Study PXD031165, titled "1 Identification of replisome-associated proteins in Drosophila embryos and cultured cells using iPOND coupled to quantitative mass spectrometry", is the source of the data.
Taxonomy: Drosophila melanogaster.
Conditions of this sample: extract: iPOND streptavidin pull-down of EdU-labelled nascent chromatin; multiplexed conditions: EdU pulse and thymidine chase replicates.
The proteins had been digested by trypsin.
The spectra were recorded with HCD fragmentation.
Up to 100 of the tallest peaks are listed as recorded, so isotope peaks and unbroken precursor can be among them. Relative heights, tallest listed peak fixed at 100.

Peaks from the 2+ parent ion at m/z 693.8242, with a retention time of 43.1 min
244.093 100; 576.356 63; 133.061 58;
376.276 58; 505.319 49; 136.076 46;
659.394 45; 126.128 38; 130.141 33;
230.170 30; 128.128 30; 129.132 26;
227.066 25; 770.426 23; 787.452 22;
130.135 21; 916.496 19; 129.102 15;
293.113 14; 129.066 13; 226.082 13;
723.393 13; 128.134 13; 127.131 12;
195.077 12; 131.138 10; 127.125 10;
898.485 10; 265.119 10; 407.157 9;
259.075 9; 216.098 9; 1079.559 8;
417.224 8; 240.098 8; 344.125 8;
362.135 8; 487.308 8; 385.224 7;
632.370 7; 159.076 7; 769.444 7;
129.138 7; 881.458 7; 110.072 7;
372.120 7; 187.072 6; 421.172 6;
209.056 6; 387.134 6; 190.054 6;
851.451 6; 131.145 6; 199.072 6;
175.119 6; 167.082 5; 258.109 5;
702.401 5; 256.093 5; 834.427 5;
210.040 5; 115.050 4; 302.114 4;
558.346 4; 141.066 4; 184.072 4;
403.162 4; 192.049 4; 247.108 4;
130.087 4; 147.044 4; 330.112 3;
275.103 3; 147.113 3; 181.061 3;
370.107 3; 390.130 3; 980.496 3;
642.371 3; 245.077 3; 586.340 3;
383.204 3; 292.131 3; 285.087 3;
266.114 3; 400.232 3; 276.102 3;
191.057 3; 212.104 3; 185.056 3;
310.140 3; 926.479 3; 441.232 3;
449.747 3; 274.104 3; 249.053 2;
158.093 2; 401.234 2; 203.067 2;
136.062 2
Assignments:
reporter 126.128
reporter 127.125
reporter 127.131
reporter 128.128
reporter 128.134
reporter 129.132
reporter 129.138
reporter 130.135
reporter 130.141
reporter 131.138
reporter 131.145
imm. Y 136.076
a2 216.098
b2-H2O 226.082
b2-NH3 227.066
whole tag 230.170
EQ-H2O internal 240.098
b2 244.093
EQ internal 258.109
YE-CO internal 265.119
YE-H2O internal 275.103
QM(+15.99) internal 276.102
QY internal 292.131
YE internal 293.113
y1 376.276
b3-NH3 390.130
QYE-H2O internal 403.162
b3 407.157
y5-H2O^2 417.224
QYE internal 421.172
y2-H2O 487.308
y2 505.319
y3-H2O 558.346
y3 576.356
y4-CH4SO 659.394
y4 723.393
y5-CH4SO 787.452
y5-NH3 834.427
y5 851.451
y6-CH4SO 916.496
y6 980.496
y7-CH4SO 1079.559
Plausible peptides:
1) DQYEQM(+15.99)AEK(+229.16), probability 99%
Formula: C55[13C]4H92N13[15N]O22S
Calculated monoisotopic mass: 1385.6336 Da
Matched intensity: 69%
Protein's organism: Homo sapiens
Residues the ladder does not order: D1-Q2